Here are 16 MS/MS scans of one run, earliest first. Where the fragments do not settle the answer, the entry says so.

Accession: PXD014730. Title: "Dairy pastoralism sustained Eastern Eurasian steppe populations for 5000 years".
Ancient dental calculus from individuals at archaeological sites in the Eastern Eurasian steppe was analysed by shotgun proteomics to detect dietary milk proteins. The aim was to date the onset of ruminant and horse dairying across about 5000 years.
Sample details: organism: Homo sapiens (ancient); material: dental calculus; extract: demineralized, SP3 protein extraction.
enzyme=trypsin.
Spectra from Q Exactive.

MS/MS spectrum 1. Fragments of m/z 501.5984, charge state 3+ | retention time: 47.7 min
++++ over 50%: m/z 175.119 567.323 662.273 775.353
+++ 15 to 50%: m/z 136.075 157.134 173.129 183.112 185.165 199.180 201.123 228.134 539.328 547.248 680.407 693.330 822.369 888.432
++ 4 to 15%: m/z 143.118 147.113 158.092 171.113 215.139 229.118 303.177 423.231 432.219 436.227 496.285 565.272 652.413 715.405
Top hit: REPLALEQENFR picked at isotope +1
Est. probability: 99%
Elemental formula: C65H104N20O21; Calculated monoisotopic mass: 1500.7685 Da; Matched intensity: 40%; Bonds covered: 7 of 11; Precursor neutral mass: 1501.773 Da (M+1 peak); Residues the ladder does not order: R1-L4, N10-F11
Annotated peaks: 175.12: y1+, 567.32: b5+, 693.33: y5+, 539.33: a5+, 680.41: b6+, 822.37: y6+, 496.29: b4+, 652.41: a6+, 565.27: y4+, 436.23: y3+, 158.09: y1-NH3+

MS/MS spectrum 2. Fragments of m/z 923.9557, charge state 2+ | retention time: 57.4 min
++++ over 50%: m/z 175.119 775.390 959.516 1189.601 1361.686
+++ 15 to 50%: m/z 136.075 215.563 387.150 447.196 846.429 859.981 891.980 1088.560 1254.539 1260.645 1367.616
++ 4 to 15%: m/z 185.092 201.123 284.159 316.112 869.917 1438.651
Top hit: AAEDVTATELAGEEITAR
Est. probability: 99%
Elemental formula: C76H127N21O32; Calculated monoisotopic mass: 1845.8956 Da; Matched intensity: 70%; Bonds covered: 9 of 17; Precursor neutral mass: 1845.897 Da; Specificity: one end was not made by the enzyme; Residues the ladder does not order: A1-D4, G12-A17
Annotated peaks: 1361.69: y13+, 1189.60: y11+, 175.12: y1+, 775.39: y7+, 959.52: y9+, 846.43: y8+, 1260.65: y12+, 1088.56: y10+, 387.15: b4+, 201.12: VT internal, 316.11: AED internal

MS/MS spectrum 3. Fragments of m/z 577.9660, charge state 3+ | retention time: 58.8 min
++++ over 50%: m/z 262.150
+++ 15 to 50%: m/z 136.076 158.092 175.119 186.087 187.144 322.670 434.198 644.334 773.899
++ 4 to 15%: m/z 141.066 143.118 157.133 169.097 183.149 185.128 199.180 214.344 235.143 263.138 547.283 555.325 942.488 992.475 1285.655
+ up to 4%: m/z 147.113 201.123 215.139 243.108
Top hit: NAGILRDFGGSPIGN[Deamidated]SR
Est. probability: 99%
Elemental formula: C73H118N24O25; Calculated monoisotopic mass: 1730.8700 Da; Matched intensity: 66%; Bonds covered: 8 of 16; Precursor neutral mass: 1730.876 Da; Residues the ladder does not order: N1-A2, I4-D7, F8-S11, G14-N15
Annotated peaks: 262.15: y2+, 158.09: a2+, 434.20: y4+, 175.12: y1+, 186.09: b2+, 773.90: y15++, 644.33: y6+, 322.67: y6++, 992.48: y10+, 547.28: y5+, 243.11: b3+

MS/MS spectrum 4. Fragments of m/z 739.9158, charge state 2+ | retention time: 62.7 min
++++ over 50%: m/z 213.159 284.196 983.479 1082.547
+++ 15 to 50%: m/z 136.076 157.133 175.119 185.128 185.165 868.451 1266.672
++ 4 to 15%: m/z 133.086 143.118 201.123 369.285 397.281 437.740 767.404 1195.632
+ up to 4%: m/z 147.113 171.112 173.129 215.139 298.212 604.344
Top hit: VLAIVN[Deamidated]TYGSTIAR
Est. probability: 99%
Elemental formula: C66H111N17O21; Calculated monoisotopic mass: 1477.8140 Da; Matched intensity: 95%; Bonds covered: 8 of 13; Precursor neutral mass: 1477.817 Da; Residues the ladder does not order: V1-L2, G9-A13
Annotated peaks: 983.48: y9+, 1082.55: y10+, 284.20: b3+, 213.16: b2+, 175.12: y1+, 868.45: y8+, 185.17: a2+, 136.08: imm. Y, 185.13: LA internal, 157.13: LA-CO internal, 1266.67: y12+, 767.40: y7+, 1195.63: y11+, 369.29: a4+, 397.28: b4+, 604.34: y6+, 215.14: TI internal, 298.21: LAI internal

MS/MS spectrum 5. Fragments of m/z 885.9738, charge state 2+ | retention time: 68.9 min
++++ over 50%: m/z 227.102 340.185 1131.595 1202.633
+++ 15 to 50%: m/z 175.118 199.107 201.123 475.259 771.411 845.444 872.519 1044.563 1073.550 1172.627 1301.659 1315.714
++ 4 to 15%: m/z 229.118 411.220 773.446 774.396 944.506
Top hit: EVPELASGDVEIVSVAR picked at isotope +1
Est. probability: 99%
Elemental formula: C76H128N20O28; Calculated monoisotopic mass: 1768.9207 Da; Matched intensity: 79%; Bonds covered: 8 of 16; Precursor neutral mass: 1769.933 Da (M+1 peak); Residues the ladder does not order: E1-V2, P3-E4, G8-D9, E11-A16
Annotated peaks: 1131.60: y11+, 227.10: PE internal, 1202.63: y12+, 340.19: PEL internal, 1044.56: y10+, 1315.71: y13+, 199.11: PE-CO internal, 201.12: a2+, 872.52: y8+, 771.41: y15++, 175.12: y1+, 773.45: y7+, 411.22: PELA internal, 229.12: b2+

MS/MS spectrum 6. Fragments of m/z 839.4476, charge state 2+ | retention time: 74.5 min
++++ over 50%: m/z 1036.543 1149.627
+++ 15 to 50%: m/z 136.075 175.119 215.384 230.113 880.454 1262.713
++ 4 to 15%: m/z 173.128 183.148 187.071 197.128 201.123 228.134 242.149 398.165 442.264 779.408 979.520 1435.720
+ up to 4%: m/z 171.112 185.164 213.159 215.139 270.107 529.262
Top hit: GETQILGVTTLNM[Dioxidation]LR
Est. probability: 80%
Precursor neutral mass: 1676.881 Da
Annotated peaks: 1036.54: y9+, 1149.63: y10+, 880.45: y7+, 175.12: y1+, 230.11: TQ internal, 1262.71: y11+, 187.07: b2+, 979.52: y8+, 197.13: TL-H2O internal, 242.15: QI internal, 201.12: VT internal, 398.17: b4-H2O+, 173.13: VT-CO internal, 779.41: y6+, 228.13: LN internal, 270.11: b3-H2O+, 215.14: TL internal, 529.26: b5+, 171.11: LG internal

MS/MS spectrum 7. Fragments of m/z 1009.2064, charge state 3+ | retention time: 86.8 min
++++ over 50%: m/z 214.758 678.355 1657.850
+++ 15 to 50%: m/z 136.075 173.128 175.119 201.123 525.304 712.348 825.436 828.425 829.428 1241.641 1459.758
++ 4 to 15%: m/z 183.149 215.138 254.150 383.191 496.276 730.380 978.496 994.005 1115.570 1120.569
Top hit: SLLTGAPGVELSEIPTPLEAAGKDPSYVGR picked at isotope +1
Est. probability: 90%
Elemental formula: C134H218N34O45; Calculated monoisotopic mass: 3023.5815 Da; Matched intensity: 76%; Bonds covered: 9 of 29; Precursor neutral mass: 3024.597 Da (M+1 peak); Residues the ladder does not order: S1-L2, L3-A6, P7-L11, S12-I14, P15-T16, P17-E19, G22-D24, P25-G29
Annotated peaks: 678.36: y6+, 1657.85: y16+, 829.43: y16++, 201.12: b2+, 1241.64: y24++, 175.12: y1+, 173.13: a2+, 136.08: imm. Y, 525.30: b6-H2O+, 1459.76: y14+, 383.19: PGVE internal, 254.15: PGV internal, 994.01: y19++, 730.38: y14++, 496.28: PGVEL internal, 978.50: y9+, 215.14: LT internal, 1120.57: y11+

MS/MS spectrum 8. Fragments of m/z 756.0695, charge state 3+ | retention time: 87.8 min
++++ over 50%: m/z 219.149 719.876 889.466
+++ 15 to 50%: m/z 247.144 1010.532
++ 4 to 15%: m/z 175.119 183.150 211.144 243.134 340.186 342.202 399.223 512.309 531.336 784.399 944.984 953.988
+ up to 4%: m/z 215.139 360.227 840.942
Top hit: FVIEPLEPGFGYTLGN[Deamidated]SLRR
Est. probability: 40%
Alternative assignments: FVLEPLEPGFGYTLGN[Deamidated]SLRR [40%]
The sequence fits with Ile and with Leu.
Precursor neutral mass: 2265.187 Da
Annotated peaks for the first candidate: 889.47: y16++, 719.88: y13++, 219.15: a2+, 247.14: b2+, 1010.53: y18++, 531.34: y4+, 175.12: y1+, 243.13: IE internal, 183.15: PL-CO internal, 340.19: IEP internal, 211.14: PL internal, 953.99: y17++, 342.20: VIE internal, 944.98: y17-H2O++, 784.40: y14++, 215.14: TL internal, 360.23: b3+, 840.94: y15++

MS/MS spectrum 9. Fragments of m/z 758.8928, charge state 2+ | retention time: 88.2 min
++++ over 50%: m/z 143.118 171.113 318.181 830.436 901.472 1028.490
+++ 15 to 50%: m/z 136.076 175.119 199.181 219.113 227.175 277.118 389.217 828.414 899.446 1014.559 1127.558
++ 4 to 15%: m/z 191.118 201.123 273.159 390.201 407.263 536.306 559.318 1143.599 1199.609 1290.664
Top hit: AVFAVEAYEEFIK picked at isotope +1
Est. probability: 99%
Elemental formula: C73H106N14O21; Calculated monoisotopic mass: 1514.7657 Da; Matched intensity: 60%; Bonds covered: 8 of 12; Precursor neutral mass: 1515.771 Da (M+1 peak); Residues the ladder does not order: A1-V2, Y8-E9, F11-K13
Annotated peaks: 318.18: b3+, 143.12: a2+, 171.11: b2+, 1028.49: y8+, 219.11: FA internal, 1127.56: y9+, 899.45: y7+, 389.22: b4+, 277.12: EF internal, 136.08: imm. Y, 828.41: y6+, 191.12: FA-CO internal, 536.31: y4+, 390.20: EFI internal, 407.26: y3+

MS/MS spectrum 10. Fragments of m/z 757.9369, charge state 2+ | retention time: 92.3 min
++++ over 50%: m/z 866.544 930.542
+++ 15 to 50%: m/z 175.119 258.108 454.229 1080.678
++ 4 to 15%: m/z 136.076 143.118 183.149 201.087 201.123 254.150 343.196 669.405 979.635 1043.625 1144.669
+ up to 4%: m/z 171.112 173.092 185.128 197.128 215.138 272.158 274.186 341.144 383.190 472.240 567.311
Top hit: AQ[Deamidated]GLTIPILM[Oxidation]LTAR
Est. probability: 90%
Elemental formula: C67H119N17O20S; Calculated monoisotopic mass: 1513.8538 Da; Matched intensity: 88%; Bonds covered: 6 of 13; Precursor neutral mass: 1513.859 Da; Residues the ladder does not order: A1-Q2, P7-A13
Annotated peaks: 866.54: y8-CH4SO+, 930.54: y8+, 258.11: b3+, 175.12: y1+, 454.23: b5-H2O+, 1080.68: y10-CH4SO+, 1144.67: y10+, 201.09: b2+, 254.15: GLT-H2O internal, 1043.63: y9+, 979.64: y9-CH4SO+, 143.12: GL-CO internal, 567.31: b6-H2O+, 197.13: LT-H2O internal, 272.16: GLT internal, 173.09: a2+, 215.14: LT internal, 472.24: b5+, 171.11: GL internal

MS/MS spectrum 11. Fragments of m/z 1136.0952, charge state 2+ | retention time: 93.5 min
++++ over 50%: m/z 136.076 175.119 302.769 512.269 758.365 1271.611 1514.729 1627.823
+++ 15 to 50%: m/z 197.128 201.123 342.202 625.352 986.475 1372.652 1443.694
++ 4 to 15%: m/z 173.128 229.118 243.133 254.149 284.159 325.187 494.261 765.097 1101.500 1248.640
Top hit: EVVSKVIAATGLDVEPEELDR picked at isotope +2
Est. probability: 90%
Elemental formula: C98H165N25O36; Calculated monoisotopic mass: 2268.1849 Da; Matched intensity: 64%; Bonds covered: 10 of 20; Precursor neutral mass: 2270.176 Da (M+2 peak); Residues the ladder does not order: E1-V2, V3-V6, G11-L12, V14-E15, P16-D20
Annotated peaks: 175.12: y1+, 758.37: y6+, 1271.61: y11+, 1627.82: y15+, 1514.73: y14+, 1443.69: y13+, 1372.65: y12+, 201.12: a2+, 986.48: y8+, 625.35: b6-NH3+, 229.12: b2+, 1101.50: y9+, 243.13: EL internal

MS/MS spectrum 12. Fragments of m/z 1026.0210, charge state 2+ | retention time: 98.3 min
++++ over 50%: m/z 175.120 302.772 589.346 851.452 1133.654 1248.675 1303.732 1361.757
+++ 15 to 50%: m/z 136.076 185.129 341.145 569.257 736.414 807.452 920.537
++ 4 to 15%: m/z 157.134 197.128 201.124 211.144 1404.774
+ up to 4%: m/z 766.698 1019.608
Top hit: SDFPN[Deamidated]QIN[Deamidated]NVLAFPGLFR
Est. probability: 55%
Alternative assignments: SDFPNQ[Deamidated]IN[Deamidated]NVLAFPGLFR [35%]
Too few site-determining ions to place the modification firmly.
Precursor neutral mass: 2050.027 Da
Annotated peaks for the first candidate: 1248.68: y11+, 1133.65: y10+, 589.35: y5+, 1361.76: y12+, 175.12: y1+, 851.45: y15++, 341.15: PN[Deamidated]Q internal, 736.41: y6+, 807.45: y7+, 920.54: y8+, 569.26: PN[Deamidated]QIN[Deamidated] internal, 185.13: LA internal, 157.13: LA-CO internal, 1019.61: y9+

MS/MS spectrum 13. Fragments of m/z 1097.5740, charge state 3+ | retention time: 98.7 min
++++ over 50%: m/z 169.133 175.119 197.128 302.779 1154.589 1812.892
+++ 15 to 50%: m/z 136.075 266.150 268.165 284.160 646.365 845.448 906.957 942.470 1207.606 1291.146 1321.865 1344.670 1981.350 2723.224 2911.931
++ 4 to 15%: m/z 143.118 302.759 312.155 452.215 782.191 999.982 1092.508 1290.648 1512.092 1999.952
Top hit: DVPVSVLSANPVLDAPSVGQHFEAVDATLWR picked at isotope +1
Est. probability: 80%
Alternative assignments: DVPVSVLSAN[Deamidated]PVLDAPSVGQHFEAVDATLWR [10%]
Either deamidation, or the instrument picked a heavier isotope.
Precursor neutral mass: 3289.700 Da (M+1 peak)
Annotated peaks for the first candidate: 197.13: VP internal, 175.12: y1+, 1154.59: y21++, 169.13: VP-CO internal, 1812.89: y16+, 1207.61: y10+, 906.96: y16++, 1291.15: y24++ isotope, 1344.67: y11+, 646.37: y5+, 942.47: y17++, 284.16: a3+, 312.16: b3+, 999.98: y18++, 1290.65: y24++

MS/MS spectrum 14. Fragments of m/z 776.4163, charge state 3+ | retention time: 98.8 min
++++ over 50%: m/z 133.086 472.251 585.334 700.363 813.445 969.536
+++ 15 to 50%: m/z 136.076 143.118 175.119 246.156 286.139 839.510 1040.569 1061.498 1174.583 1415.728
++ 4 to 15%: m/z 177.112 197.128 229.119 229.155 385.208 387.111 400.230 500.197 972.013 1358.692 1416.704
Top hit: GIDVLEM[Dioxidation]RDLLAGVLDIPEAR
Est. probability: 85%
Elemental formula: C100H171N27O34S; Calculated monoisotopic mass: 2326.2202 Da; Matched intensity: 81%; Bonds covered: 13 of 20; Precursor neutral mass: 2326.227 Da; Residues the ladder does not order: G1-D3, L5-D9, P18-E19
Annotated peaks: 585.33: y5+, 813.45: y7+, 700.36: y6+, 969.54: y9+, 472.25: y4+, 175.12: y1+, 143.12: a2+, 246.16: y2+, 1174.58: b10+, 286.14: b3+, 1040.57: y10+, 1415.73: b13+, 1061.50: b9+, 1358.69: b12+, 972.01: y17++, 385.21: b4+, 229.12: ID internal

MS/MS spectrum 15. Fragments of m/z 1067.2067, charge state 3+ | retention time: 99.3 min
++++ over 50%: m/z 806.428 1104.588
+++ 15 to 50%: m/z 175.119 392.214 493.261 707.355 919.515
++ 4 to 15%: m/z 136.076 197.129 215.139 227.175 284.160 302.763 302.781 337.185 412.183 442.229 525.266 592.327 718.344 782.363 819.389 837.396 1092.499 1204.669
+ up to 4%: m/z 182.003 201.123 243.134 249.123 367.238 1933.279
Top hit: TSLASEFTPGQELAADTFEVGQLVDVTGTSK picked at isotope +1
Est. probability: 90%
Elemental formula: C139H220N34O52; Calculated monoisotopic mass: 3197.5616 Da; Matched intensity: 74%; Bonds covered: 8 of 30; Precursor neutral mass: 3198.598 Da (M+1 peak); Residues the ladder does not order: T1-T8, P9-V20, G21-Q22, G28-K31
Annotated peaks: 1104.59: y11+, 806.43: y8+, 493.26: y5+, 707.36: y7+, 392.21: y4+, 919.52: y9+, 837.40: b8+, 819.39: b8-H2O+, 525.27: PGQEL internal, 592.33: y6+, 215.14: EL-CO internal, 284.16: b3-H2O+, 412.18: PGQE internal, 718.34: b7-H2O+, 442.23: b5-H2O+, 249.12: FT internal, 201.12: SL internal, 243.13: EL internal

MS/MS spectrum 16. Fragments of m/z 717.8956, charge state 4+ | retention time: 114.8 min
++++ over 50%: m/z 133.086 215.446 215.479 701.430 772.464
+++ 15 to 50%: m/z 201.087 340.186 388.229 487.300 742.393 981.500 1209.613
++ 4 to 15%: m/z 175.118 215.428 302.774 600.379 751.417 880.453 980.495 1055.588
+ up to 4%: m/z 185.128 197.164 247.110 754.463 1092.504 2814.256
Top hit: VM[Oxidation]QTGKPLAIIAEDVEAEALATLVVNR picked at isotope +1
Est. probability: 90%
Elemental formula: C125H215N33O41S; Calculated monoisotopic mass: 2866.5474 Da; Matched intensity: 39%; Bonds covered: 9 of 26; Precursor neutral mass: 2867.553 Da (M+1 peak); Residues the ladder does not order: V1-M2, Q3-I10, I11-D14, V15-L20, V25-N26
Annotated peaks: 701.43: y6+, 772.46: y7+, 742.39: b14++, 487.30: y4+, 388.23: y3+, 600.38: y5+, 175.12: y1+, 1055.59: b10+, 247.11: b2+